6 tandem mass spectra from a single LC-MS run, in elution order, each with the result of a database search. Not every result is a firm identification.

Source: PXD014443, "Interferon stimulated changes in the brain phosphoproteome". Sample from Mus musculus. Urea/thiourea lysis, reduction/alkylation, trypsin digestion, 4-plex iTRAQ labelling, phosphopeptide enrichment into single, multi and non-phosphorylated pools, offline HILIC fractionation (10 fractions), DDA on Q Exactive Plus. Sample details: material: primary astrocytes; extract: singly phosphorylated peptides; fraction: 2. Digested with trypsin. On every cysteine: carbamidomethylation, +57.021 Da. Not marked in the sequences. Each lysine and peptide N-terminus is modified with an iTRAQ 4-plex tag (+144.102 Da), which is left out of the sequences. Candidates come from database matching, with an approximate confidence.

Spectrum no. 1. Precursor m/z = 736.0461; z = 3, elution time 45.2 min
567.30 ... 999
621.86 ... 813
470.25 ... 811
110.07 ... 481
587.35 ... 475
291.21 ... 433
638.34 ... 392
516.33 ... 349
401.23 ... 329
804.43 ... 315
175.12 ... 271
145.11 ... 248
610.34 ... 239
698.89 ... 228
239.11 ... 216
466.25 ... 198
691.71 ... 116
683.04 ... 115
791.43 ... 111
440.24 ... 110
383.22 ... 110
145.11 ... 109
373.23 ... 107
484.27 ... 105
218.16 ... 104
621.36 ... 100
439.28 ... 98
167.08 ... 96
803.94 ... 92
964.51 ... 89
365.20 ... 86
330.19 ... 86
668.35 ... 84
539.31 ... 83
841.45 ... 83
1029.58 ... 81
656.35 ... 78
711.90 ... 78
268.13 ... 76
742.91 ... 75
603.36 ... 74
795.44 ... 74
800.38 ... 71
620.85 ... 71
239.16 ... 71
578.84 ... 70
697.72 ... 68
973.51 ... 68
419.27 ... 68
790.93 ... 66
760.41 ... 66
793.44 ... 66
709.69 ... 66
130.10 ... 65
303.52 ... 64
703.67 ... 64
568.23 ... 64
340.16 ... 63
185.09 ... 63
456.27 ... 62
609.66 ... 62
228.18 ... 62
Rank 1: THTPSPTS(+79.97)PKSNSPQK, probability 0.90
Peak annotations: 110.07 is Imm-H, 145.11 is tag ion, 218.16 is a1, 291.21 is y1, 365.20 is b2-H2O, 383.22 is b2, 419.27 is y2, 456.27 is a3, 466.25 is b3-H2O, 484.27 is b3, 516.33 is y3, 578.84 is y8-NH3 2+, 587.35 is y8 2+, 603.36 is y4, 621.86 is y9-H3PO4 2+, 668.35 is b5, 804.43 is y6

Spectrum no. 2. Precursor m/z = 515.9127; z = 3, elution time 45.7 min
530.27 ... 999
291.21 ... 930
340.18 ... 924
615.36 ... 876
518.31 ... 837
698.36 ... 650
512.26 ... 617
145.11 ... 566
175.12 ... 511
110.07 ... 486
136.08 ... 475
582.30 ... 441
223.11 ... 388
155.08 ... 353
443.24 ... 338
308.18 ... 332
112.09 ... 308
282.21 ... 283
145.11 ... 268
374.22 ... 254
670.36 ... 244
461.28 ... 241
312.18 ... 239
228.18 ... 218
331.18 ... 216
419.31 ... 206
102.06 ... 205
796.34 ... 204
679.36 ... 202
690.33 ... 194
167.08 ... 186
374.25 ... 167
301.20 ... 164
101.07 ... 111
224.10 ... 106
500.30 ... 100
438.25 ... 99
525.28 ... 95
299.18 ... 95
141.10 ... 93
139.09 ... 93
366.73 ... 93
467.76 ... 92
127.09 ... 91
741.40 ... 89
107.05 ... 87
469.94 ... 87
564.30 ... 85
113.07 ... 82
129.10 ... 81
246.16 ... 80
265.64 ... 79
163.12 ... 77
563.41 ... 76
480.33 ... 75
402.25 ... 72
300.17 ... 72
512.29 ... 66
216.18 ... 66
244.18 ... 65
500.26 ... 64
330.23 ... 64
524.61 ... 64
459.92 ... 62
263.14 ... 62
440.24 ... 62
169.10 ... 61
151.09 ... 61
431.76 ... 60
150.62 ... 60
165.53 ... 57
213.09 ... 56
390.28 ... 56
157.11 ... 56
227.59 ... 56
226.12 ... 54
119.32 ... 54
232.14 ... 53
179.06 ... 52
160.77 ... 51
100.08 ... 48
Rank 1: TQS(+79.97)SPAAPGSM(+15.99)K, probability 0.55 or TQSS(+79.97)PAAPGSM(+15.99)K, probability 0.40
Same sequence; the site is what is uncertain.
Peak annotations for the first candidate: 101.07 is Imm-Q, 145.11 is tag ion, 226.12 is int(APG), 246.16 is b1, 263.14 is y3 2+, 291.21 is y1, 308.18 is y5-CH4SO 2+, 331.18 is y5-H2O 2+, 340.18 is y5 2+, 374.22 is b2, 374.25 is y2-CH4SO, 438.25 is y2, 443.24 is b3-H3PO4, 461.28 is y3-CH4SO, 518.31 is y4-CH4SO, 525.28 is y3, 530.27 is b4-H3PO4, 564.30 is y4-H2O, 582.30 is y4, 615.36 is y5-CH4SO, 679.36 is y5, 698.36 is b6-H3PO4, 796.34 is b6

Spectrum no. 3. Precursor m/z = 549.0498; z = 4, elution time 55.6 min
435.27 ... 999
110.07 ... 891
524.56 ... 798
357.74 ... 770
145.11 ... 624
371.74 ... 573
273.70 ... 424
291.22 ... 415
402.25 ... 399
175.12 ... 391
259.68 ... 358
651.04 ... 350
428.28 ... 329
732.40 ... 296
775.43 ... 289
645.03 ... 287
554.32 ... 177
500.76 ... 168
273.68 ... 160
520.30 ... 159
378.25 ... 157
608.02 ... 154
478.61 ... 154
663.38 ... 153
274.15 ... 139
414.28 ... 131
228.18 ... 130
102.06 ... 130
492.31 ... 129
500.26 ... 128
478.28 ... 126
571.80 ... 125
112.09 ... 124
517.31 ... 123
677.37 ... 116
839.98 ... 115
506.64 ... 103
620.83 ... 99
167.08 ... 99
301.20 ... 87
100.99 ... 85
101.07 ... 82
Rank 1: EKPVLQSRHS(+79.97)LDGSK, probability 0.70 or EKPVLQS(+79.97)RHSLDGSK, probability 0.25
Same sequence; the site is what is uncertain.
Peak annotations for the first candidate: 101.07 is Imm-Q, 102.06 is Imm-E, 110.07 is Imm-H, 112.09 is Imm-R-NH3, 145.11 is tag ion, 273.68 is b2 2+, 274.15 is b1, 291.22 is y1, 371.74 is b4 2+, 378.25 is y2, 428.28 is b5 2+, 435.27 is y3, 492.31 is b6 2+, 524.56 is p-H3PO4 4+, 620.83 is y10-H3PO4 2+, 663.38 is y5, 677.37 is y11-H3PO4 2+, 732.40 is y6-H3PO4, 775.43 is y13-H3PO4 2+

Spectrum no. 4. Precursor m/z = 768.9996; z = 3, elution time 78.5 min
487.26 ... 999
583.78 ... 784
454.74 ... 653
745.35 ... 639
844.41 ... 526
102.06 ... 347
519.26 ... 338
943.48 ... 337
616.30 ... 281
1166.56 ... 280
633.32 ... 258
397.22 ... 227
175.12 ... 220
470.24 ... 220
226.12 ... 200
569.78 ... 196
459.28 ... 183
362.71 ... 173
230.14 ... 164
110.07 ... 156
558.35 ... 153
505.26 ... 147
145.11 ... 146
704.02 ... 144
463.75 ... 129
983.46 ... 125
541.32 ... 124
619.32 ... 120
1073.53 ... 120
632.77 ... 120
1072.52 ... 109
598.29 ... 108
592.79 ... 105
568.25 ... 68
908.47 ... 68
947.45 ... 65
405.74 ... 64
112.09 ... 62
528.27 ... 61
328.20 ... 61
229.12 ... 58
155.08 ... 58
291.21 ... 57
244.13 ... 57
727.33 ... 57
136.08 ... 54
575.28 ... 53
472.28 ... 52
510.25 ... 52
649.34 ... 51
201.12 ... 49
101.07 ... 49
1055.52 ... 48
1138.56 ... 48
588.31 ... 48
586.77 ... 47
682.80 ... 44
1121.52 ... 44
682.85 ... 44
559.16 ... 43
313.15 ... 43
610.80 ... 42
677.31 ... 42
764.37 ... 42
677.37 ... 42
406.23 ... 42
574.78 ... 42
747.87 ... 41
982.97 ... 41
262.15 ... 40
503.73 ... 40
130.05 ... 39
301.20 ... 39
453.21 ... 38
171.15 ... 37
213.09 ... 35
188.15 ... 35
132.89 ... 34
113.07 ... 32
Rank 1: ASRVPS(+79.97)S(+79.97)DEEVVEEPQSR, probability 0.99
Peak annotations: 101.07 is Imm-Q, 102.06 is Imm-E, 112.09 is Imm-R-NH3, 145.11 is tag ion, 175.12 is y1, 188.15 is a1, 201.12 is int(EV-CO), 226.12 is int(PQ), 229.12 is int(EV), 230.14 is b3 2+, 244.13 is y4 2+, 262.15 is y2, 313.15 is int(PQS), 328.20 is b5 2+, 362.71 is b6-H3PO4 2+, 459.28 is b3, 470.24 is y4-NH3, 487.26 is y4, 503.73 is b8-H3PO4 2+, 541.32 is b4-NH3, 558.35 is b4, 568.25 is b9-H3PO4 2+, 598.29 is y5-H2O, 616.30 is y5, 632.77 is b10-H3PO4 2+, 727.33 is y6-H2O, 745.35 is y6, 844.41 is y7, 943.48 is y8, 1072.52 is y9, 1073.53 is y9 M+1

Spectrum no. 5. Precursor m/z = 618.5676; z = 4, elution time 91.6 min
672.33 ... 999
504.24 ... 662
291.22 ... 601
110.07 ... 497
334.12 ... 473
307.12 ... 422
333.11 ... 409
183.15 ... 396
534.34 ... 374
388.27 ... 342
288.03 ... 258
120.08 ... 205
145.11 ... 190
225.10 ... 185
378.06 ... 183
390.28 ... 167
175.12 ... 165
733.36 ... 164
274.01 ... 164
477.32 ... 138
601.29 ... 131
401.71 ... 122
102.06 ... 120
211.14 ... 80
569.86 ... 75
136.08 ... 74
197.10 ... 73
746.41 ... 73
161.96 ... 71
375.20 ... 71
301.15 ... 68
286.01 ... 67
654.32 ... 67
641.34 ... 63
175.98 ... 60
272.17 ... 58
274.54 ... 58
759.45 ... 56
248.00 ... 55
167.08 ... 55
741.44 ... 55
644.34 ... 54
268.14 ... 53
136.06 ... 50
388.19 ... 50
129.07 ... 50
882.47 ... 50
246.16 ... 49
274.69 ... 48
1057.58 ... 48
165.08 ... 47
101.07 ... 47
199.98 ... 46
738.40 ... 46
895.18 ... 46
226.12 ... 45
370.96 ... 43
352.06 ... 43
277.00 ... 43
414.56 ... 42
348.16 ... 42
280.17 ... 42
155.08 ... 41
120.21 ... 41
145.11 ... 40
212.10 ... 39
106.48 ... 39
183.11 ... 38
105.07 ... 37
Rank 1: TEEPAPIPISHSAAS(+79.97)PQGSVK, probability 0.80 or TEEPAPIPISHS(+79.97)AASPQGSVK, probability 0.15
Same sequence; the site is what is uncertain.
Peak annotations for the first candidate: 101.07 is Imm-Q, 102.06 is Imm-E, 110.07 is Imm-H, 145.11 is tag ion, 183.15 is int(PI-CO), 197.10 is int(SH-CO), 211.14 is int(PI), 225.10 is int(SH), 226.12 is int(PQ), 246.16 is b1, 291.22 is y1, 375.20 is b2, 390.28 is y2, 477.32 is y3, 504.24 is b3, 534.34 is y4, 601.29 is b4, 641.34 is y12-H3PO4 2+, 644.34 is a5, 654.32 is b5-H2O, 672.33 is b5, 741.44 is y6-H2O, 746.41 is y14-H3PO4 2+, 759.45 is y6, 882.47 is b7, 1057.58 is y10-H3PO4

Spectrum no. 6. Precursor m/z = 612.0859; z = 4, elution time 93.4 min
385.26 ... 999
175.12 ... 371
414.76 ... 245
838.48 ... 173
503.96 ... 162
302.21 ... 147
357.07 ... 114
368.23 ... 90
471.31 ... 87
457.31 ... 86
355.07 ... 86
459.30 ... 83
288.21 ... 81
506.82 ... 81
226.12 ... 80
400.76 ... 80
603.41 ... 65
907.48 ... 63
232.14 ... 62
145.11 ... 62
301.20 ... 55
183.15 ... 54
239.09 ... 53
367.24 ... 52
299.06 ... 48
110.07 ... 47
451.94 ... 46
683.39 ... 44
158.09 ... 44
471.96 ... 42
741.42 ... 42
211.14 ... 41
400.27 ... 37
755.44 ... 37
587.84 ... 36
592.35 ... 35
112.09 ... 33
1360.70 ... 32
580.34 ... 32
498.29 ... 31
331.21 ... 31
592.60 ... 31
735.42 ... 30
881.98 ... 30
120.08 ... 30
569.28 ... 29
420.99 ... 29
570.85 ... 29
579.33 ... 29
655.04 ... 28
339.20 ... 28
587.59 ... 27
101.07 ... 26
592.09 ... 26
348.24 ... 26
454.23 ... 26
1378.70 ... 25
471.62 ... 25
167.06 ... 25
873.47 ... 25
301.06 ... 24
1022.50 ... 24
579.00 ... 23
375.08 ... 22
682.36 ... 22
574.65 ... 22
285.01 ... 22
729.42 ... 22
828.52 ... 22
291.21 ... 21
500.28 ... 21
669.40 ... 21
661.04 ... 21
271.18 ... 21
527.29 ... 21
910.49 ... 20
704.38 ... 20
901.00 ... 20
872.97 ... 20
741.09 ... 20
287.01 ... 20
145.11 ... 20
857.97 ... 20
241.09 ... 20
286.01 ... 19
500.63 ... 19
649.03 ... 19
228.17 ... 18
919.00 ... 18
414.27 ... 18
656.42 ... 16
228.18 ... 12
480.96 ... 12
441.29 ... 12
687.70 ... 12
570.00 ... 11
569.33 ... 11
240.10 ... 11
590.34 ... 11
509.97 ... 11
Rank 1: SVKPQLAQGRSS(+79.97)PQLDPLR, probability 0.80 or SVKPQLAQGRS(+79.97)SPQLDPLR, probability 0.20
Same sequence; the site is what is uncertain.
Peak annotations for the first candidate: 101.07 is Imm-Q, 112.09 is Imm-R-NH3, 145.11 is tag ion, 158.09 is y1-NH3, 175.12 is y1, 183.15 is int(PL-CO), 211.14 is int(PL), 226.12 is int(PQ), 232.14 is b1, 271.18 is y2-NH3, 302.21 is b3 2+, 331.21 is b2, 339.20 is int(PQL), 367.24 is y3-H2O, 368.23 is y3-NH3, 385.26 is y3, 414.76 is b5 2+, 451.94 is b10 3+, 454.23 is int(PQLD), 471.31 is b6 2+, 480.96 is b11 3+, 500.28 is y4, 506.82 is b7 2+, 570.85 is b8 2+, 587.59 is p-H3PO4 4+, 587.84 is p-H3PO4 4+ M+1, 603.41 is b3, 687.70 is b16 3+, 741.42 is y6, 755.44 is b12-H3PO4 2+, 828.52 is b5, 838.48 is y7, 872.97 is y16-H3PO4 2+, 873.47 is y16-H3PO4 2+ M+1